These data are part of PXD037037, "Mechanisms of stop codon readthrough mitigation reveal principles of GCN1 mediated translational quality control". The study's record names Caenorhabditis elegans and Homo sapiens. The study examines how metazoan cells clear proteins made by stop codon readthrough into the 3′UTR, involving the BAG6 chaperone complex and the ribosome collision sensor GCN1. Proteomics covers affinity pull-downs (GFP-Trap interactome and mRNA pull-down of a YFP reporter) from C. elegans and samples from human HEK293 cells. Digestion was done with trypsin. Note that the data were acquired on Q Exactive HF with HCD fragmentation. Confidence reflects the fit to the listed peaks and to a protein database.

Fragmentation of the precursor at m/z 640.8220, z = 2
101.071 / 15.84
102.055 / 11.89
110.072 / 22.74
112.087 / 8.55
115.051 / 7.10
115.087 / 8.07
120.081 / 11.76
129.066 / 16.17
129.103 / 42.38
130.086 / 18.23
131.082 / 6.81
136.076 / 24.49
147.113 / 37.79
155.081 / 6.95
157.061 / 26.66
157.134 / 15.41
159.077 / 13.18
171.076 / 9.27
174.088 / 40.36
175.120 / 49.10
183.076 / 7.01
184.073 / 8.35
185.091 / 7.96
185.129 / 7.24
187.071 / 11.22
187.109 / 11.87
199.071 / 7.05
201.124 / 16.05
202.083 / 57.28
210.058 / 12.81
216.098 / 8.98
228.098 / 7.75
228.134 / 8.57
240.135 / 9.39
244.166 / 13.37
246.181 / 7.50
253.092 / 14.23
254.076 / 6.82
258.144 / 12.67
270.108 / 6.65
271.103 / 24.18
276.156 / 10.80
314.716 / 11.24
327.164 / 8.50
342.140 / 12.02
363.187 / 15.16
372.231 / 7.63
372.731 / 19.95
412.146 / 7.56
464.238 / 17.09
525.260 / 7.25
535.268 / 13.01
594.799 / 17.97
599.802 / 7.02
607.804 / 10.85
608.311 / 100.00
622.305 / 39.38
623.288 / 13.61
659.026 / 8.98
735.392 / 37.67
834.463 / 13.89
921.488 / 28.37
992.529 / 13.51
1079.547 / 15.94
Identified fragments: imm(E) (102.06) | y(1)-H2O (129.10) | y(1)-NH3 (130.09) | y(1) (147.11) | a(2) (174.09) | b(2)-H2O (184.07) | b(2) (202.08) | y(2)-H2O (258.14) | b(3)-H2O (271.10) | y(2) (276.16) | b(4)-H2O (342.14) | y(3) (363.19) | y(4) (464.24) | y(5) (535.27) | y(6) (622.31) | y(7) (735.39) | y(8) (834.46) | y(9) (921.49) | y(10) (992.53) | y(11) (1079.55)
Proposed sequence: NSSASVISATSEK
Reliability: 0.99
Precursor mass error: +3.0 ppm; Source protein: GHMP kinase C-terminal domain-containing protein (mvk-1, A0A8S4QB65); Organism: Caenorhabditis elegans; Measured neutral mass: 1279.629 Da; Order taken from the database: N1-S2